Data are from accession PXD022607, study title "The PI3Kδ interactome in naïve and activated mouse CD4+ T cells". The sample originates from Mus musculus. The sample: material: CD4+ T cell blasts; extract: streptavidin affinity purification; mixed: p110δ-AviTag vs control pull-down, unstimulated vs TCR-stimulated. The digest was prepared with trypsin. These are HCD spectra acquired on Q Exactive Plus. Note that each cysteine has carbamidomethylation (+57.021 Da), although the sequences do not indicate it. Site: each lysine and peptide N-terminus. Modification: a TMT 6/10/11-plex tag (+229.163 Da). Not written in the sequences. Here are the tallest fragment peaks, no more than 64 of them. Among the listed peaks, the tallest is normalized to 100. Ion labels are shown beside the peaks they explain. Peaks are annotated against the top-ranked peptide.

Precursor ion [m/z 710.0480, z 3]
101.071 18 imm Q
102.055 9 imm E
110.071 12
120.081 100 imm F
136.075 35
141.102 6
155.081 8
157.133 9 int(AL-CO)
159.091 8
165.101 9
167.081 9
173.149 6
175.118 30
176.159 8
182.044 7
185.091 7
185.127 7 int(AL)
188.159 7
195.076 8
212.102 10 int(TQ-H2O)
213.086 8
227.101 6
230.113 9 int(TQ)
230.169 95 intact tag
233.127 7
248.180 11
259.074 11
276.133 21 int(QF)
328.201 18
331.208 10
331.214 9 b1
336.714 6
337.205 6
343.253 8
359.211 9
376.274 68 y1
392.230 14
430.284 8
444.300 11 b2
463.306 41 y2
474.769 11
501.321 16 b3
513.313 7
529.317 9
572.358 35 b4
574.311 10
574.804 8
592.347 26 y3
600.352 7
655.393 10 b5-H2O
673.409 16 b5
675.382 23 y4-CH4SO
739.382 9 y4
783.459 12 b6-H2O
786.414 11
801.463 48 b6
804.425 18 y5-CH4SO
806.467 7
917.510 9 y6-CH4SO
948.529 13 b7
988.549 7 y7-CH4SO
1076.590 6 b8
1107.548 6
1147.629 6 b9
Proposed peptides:
* TLGATQFQALEM[Oxidation]ESK	high
Mods: oxidation on M12; Elemental formula: C87[13C]8H156N20[15N]2O30S; Share of listed intensity explained: 65%; Bond coverage: 13 of 14; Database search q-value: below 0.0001; Protein's organism: Mus musculus